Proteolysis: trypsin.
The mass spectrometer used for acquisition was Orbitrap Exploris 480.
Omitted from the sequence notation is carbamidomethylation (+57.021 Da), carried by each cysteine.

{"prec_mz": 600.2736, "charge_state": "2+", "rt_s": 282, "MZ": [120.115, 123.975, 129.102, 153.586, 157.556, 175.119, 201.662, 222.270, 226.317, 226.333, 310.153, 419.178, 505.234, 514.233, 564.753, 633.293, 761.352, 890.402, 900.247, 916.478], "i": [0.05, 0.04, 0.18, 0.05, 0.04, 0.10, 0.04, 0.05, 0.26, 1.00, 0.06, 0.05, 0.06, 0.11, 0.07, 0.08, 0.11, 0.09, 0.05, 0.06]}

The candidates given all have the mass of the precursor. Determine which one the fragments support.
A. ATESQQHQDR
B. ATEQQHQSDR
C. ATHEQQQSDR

C, namely ATHEQQQSDR. Matched b and y ions: 3 for A, 4 for B and 8 for C.

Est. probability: 0.99
Annotated peaks:
ion	m/z
y1+	175.119
b3+	310.153
y4+	505.234
y8++	514.233
y9++	564.753
y5+	633.293
y6+	761.352
y7+	890.402